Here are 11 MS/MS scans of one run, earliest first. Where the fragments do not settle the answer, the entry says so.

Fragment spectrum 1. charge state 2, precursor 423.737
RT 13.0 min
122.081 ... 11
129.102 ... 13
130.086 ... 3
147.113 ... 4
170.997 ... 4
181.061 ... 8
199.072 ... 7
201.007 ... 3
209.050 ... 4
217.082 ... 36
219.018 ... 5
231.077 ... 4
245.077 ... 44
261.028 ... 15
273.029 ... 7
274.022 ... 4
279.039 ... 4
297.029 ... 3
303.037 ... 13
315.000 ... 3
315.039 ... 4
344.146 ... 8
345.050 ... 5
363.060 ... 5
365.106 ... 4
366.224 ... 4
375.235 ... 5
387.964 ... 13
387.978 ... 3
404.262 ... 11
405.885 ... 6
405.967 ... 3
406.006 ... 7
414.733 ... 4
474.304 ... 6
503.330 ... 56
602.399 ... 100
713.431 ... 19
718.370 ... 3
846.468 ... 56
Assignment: DEVVRTK
Posterior probability: 0.99
Could also be: none
Protein's organism: Escherichia coli
Peptide ends: one end was not made by the enzyme
Ion assignments:
y1-H2O: 129.102
y1-NH3: 130.086
y1: 147.113
a2: 217.082
b2: 245.077
b3: 344.146
y6++: 366.224
y3: 404.262
prec-H2O++: 414.733
y4: 503.330
y5: 602.399
y6-H2O: 713.431
prec: 846.468

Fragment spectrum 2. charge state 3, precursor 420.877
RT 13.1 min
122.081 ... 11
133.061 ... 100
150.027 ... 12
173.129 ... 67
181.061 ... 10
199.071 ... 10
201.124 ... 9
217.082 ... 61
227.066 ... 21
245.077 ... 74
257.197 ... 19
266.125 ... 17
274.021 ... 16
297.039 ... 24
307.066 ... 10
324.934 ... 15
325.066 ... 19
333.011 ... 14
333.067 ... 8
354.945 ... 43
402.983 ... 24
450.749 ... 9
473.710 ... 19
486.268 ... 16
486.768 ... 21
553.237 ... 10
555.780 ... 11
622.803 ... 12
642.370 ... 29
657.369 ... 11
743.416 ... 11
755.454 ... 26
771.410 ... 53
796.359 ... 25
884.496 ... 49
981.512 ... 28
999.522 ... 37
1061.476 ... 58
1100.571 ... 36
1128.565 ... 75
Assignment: DEINKRTAAEN
Posterior probability: 0.60
Could also be: something unlisted 0.40
Ion assignments:
y1: 133.061
a2: 217.082
b2-H2O: 227.066
b2: 245.077
b10-H2O++: 555.780
y7-H2O: 771.410
b9-H2O: 981.512
b9: 999.522
a10: 1100.571
b10: 1128.565

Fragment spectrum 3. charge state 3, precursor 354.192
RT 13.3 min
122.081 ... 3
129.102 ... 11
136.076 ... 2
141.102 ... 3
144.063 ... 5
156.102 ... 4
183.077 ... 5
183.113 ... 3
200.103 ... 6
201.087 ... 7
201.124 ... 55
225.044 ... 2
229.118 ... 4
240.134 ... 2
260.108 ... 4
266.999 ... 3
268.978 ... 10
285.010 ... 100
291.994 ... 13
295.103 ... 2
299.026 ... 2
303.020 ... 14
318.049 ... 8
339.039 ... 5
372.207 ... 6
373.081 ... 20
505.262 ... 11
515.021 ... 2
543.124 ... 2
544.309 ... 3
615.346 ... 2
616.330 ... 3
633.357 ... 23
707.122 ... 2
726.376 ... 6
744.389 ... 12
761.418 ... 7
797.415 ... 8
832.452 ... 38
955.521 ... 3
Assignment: DIAQKSKAEA
Posterior probability: 0.90
Could also be: none
Protein's organism: Homo sapiens
Peptide ends: one end was not made by the enzyme
Ion assignments:
y2-H2O: 201.087
a2: 201.124
b2: 229.118
y7-H2O++: 372.207
y5: 505.262
y6-H2O: 615.346
y6-NH3: 616.330
y6: 633.357
y7-NH3: 744.389
y7: 761.418
y8: 832.452

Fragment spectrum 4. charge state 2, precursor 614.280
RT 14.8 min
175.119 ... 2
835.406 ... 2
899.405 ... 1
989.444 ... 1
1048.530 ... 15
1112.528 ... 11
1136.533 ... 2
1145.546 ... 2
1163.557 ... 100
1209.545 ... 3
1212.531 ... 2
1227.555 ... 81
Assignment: DGRGNYSM[+15.9949]GVR
Posterior probability: 0.90
Could also be: none
Protein's organism: Escherichia coli
Peptide ends: one end was not made by the enzyme
Ion assignments:
y1: 175.119
y8-CH4SO: 835.406
y8: 899.405
b10-CH4SO: 989.444
y10-CH4SO: 1048.530
y10: 1112.528
prec: 1227.555

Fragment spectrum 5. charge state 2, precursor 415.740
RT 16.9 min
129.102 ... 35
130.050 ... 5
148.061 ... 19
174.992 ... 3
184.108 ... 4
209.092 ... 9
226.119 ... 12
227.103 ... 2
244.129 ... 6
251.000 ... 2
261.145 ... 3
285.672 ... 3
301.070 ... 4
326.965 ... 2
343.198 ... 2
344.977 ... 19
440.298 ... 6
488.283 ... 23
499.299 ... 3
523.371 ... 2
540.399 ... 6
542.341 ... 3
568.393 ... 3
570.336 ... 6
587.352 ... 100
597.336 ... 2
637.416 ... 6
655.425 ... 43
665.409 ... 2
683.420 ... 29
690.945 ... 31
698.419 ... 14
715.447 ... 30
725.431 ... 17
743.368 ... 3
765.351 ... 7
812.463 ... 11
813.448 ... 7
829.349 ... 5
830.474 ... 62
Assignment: DKVRALE
Posterior probability: 0.99
Could also be: none
Peptide ends: one end was not made by the enzyme
Ion assignments:
y1-H2O: 130.050
y1: 148.061
b2-H2O: 226.119
b2-NH3: 227.103
b2: 244.129
y2: 261.145
b5++: 285.672
b3: 343.198
internal VRAL: 440.298
y4: 488.283
b4: 499.299
a5: 542.341
b5: 570.336
y5: 587.352
a6: 655.425
b6-H2O: 665.409
b6: 683.420
y6-NH3: 698.419
y6: 715.447
prec: 830.474

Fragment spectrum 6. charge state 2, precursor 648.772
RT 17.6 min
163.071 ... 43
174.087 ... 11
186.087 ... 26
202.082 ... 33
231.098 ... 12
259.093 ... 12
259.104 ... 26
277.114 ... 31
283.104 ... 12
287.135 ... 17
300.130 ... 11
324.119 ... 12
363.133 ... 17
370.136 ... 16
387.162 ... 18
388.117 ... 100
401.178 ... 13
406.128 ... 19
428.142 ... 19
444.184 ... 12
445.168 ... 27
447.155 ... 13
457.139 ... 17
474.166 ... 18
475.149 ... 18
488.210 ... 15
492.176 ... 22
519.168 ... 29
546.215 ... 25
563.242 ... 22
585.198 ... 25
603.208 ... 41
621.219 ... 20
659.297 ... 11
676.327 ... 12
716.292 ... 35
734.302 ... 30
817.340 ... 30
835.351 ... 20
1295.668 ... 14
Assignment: EEM[+15.9949]SQLTGQNSG
Posterior probability: 0.99
Could also be: none
Protein's organism: Homo sapiens
Peptide ends: one end was not made by the enzyme
Ion assignments:
y2: 163.071
internal NS-CO: 174.087
internal GQ: 186.087
internal NS: 202.082
a2: 231.098
b2: 259.093
y3-H2O: 259.104
y3: 277.114
internal TGQ: 287.135
internal GQN: 300.130
internal M[+15.9949]SQ: 363.133
y4-H2O: 387.162
b3-H2O: 388.117
internal TGQN: 401.178
b3: 406.128
y5-H2O: 444.184
y5-NH3: 445.168
b4-H2O: 475.149
internal EM[+15.9949]SQ: 492.176
y6-NH3: 546.215
y6: 563.242
b5-H2O: 603.208
b5: 621.219
y7-NH3: 659.297
y7: 676.327
b6-H2O: 716.292
b6: 734.302
b7-H2O: 817.340
b7: 835.351

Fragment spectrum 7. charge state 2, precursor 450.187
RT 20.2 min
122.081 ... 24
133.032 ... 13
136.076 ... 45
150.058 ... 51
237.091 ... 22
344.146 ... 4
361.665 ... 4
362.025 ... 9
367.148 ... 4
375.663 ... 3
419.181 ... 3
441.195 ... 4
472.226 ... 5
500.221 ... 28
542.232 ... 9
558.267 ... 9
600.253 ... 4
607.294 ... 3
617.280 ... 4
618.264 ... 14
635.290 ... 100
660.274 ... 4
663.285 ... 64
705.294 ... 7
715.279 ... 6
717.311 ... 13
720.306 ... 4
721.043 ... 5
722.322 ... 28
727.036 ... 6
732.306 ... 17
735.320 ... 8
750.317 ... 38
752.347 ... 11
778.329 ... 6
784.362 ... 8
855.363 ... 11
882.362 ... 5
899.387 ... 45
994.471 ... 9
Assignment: DGRGNYSM
Posterior probability: 0.70
Could also be: something unlisted 0.30
Ion assignments:
Y immonium: 136.076
y1: 150.058
y2: 237.091
b7-NH3++: 367.148
b7++: 375.663
a5: 472.226
b5: 500.221
a6: 635.290
b6: 663.285
a7: 722.322
b7-H2O: 732.306
b7: 750.317

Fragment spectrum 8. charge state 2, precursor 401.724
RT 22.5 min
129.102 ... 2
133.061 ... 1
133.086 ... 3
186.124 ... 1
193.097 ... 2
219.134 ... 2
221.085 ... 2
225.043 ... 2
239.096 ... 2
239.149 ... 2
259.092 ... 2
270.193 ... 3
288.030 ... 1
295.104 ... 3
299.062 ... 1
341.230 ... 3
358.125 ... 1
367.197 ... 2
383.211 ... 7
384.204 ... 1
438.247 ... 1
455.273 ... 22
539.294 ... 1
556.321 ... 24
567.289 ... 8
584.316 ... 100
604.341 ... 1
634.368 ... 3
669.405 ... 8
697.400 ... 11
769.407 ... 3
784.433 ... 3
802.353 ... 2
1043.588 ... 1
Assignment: RLANELS
Posterior probability: 0.99
Could also be: none
Protein's organism: Escherichia coli
Peptide ends: one end was not made by the enzyme
Ion assignments:
y2: 219.134
b2: 270.193
b3: 341.230
b4-NH3: 438.247
b4: 455.273
a5: 556.321
b5-NH3: 567.289
b5: 584.316
a6: 669.405
b6: 697.400

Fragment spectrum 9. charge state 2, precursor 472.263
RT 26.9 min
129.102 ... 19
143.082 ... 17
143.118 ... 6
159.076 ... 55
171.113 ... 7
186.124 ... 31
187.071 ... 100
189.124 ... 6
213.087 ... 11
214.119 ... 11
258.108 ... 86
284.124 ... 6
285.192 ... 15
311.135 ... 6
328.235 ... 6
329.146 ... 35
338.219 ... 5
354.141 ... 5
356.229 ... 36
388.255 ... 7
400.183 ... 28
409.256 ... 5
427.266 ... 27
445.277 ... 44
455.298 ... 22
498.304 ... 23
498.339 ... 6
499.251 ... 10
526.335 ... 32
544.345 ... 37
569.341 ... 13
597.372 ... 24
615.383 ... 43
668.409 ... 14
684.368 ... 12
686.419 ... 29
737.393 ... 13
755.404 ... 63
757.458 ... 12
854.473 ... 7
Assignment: DAAAAVGKAVA
Posterior probability: 0.90
Could also be: none
Ion assignments:
internal AA: 143.082
a2: 159.076
y2-H2O: 171.113
internal GK: 186.124
b2: 187.071
y2: 189.124
internal AAA: 214.119
b3: 258.108
internal VGK: 285.192
b4-H2O: 311.135
b4: 329.146
internal AVGK: 356.229
y4: 388.255
b5: 400.183
y5: 445.277
b6: 499.251
y6: 544.345
y7: 615.383
b8: 684.368
y8: 686.419
b9-H2O: 737.393
b9: 755.404
y9: 757.458
b10: 854.473

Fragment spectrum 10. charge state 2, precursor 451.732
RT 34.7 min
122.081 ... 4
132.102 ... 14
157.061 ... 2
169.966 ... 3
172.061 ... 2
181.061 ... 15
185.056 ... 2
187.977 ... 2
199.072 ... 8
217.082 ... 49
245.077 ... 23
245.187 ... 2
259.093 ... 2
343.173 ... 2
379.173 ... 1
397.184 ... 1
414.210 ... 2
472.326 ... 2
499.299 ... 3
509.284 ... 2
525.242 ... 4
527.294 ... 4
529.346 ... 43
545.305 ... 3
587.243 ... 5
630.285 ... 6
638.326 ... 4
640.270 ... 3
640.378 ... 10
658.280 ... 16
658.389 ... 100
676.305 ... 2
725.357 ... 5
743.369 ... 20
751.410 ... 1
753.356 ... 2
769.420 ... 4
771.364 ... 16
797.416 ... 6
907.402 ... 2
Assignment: DEEGRALL
Posterior probability: 0.99
Could also be: none
Protein's organism: Escherichia coli
Peptide ends: one end was not made by the enzyme
Ion assignments:
y1: 132.102
a2: 217.082
b2: 245.077
y2: 245.187
internal EE: 259.093
internal EGR: 343.173
internal EGRA: 414.210
y4: 472.326
y5: 529.346
b5: 587.243
a6: 630.285
b6-H2O: 640.270
y6-H2O: 640.378
b6: 658.280
y6: 658.389
a7: 743.369
b7-H2O: 753.356
y7-H2O: 769.420
b7: 771.364

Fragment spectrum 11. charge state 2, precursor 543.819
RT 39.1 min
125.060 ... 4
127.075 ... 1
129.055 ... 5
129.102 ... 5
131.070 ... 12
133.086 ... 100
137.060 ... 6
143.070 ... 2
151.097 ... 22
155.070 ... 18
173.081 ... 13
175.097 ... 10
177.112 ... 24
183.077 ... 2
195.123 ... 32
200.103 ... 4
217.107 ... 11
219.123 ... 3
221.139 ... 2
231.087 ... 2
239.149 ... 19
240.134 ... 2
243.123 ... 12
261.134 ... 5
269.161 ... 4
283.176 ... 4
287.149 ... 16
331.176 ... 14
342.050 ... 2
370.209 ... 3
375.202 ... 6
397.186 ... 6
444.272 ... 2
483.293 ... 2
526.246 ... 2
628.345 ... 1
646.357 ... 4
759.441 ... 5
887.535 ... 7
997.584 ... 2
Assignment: AQKLYLTHI
Posterior probability: 0.90
Could also be: none
Protein's organism: Escherichia coli
Peptide ends: one end was not made by the enzyme
Ion assignments:
b2-NH3: 183.077
b2: 200.103
y2: 269.161
y3: 370.209
y7++: 444.272
y4: 483.293
y5-H2O: 628.345
y5: 646.357
y6: 759.441
y7: 887.535
y8-H2O: 997.584

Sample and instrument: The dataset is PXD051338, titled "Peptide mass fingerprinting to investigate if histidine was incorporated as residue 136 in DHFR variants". The sample originates from Escherichia coli. The study tests whether a D-arm-less suppressor tRNA (mini HisT) is accepted by the E. coli translation machinery. DHFR variants with a GTA codon at position 136 were made in a modified PURE in vitro translation system with or without mini HisT, and gel bands were analysed by peptide mass fingerprinting to see whether histidine or valine was incorporated at residue 136. SDS-PAGE gel bands of DHFR washed, in-gel digested with Asp-N, peptides extracted; nanoLC (C18 HSS T3) coupled to Orbitrap Exploris 480, positive mode DDA with inclusion list, HCD fragmentation. The sample: material: SDS-PAGE gel band of in vitro translated DHFR (PURE system); extract: in-gel Asp-N digest. The sample was digested using Asp-N. Which instrument? Orbitrap Exploris 480.